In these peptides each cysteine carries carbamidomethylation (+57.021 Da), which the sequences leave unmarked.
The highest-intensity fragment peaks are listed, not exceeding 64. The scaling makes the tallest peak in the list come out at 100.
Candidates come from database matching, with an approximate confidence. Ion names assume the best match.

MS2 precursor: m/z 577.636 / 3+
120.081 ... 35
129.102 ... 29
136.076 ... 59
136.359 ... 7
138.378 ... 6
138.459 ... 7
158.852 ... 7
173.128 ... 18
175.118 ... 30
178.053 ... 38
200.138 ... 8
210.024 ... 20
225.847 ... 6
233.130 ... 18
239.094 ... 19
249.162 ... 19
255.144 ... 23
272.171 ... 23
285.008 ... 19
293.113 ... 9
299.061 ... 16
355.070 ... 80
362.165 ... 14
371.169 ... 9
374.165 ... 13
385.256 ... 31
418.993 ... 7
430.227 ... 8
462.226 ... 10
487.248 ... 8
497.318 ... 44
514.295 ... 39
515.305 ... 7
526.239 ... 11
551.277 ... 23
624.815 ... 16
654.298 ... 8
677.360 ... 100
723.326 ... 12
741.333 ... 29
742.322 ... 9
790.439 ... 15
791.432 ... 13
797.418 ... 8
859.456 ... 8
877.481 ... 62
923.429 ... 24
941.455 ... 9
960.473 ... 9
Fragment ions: 136.076 [Y immonium] | 175.118 [y1+] | 233.130 [a2+] | 255.144 [y2-NH3+] | 272.171 [y2+] | 293.113 [internal YE] | 362.165 [b6-H2O++] | 371.169 [b6++] | 385.256 [y3+] | 462.226 [b8-H2O++] | 514.295 [y4+] | 526.239 [b4+] | 654.298 [b5+] | 677.360 [y5+] | 723.326 [b6-H2O+] | 741.333 [b6+] | 790.439 [y6+] | 859.456 [y7-H2O+] | 877.481 [y7+] | 923.429 [b8-H2O+] | 941.455 [b8+]
Assignment: M(+15.99)LQHQSISIYELPR
Confidence: 99%
Modifications: oxidation on M1
Chemical formula: C76H123N21O23S
Monoisotopic mass: 1729.8821 Da
Explained intensity: 52%
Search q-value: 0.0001
Protein: Eukaryotic translation initiation factor 3 subunit B (PRT1, A0A1L9UT52)
Location: 324-337
Organism: Aspergillus brasiliensis
Measured neutral mass: 1729.886 Da

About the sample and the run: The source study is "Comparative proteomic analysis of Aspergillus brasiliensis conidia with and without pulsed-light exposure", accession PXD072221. The material is from Aspergillus brasiliensis CBS 101740. Recorded for this sample: strain: CBS 101740; material: conidia; treatment: untreated control; dose: 0 J/cm2. Protease used: trypsin. The experiment used Q Exactive HF as its mass spectrometer.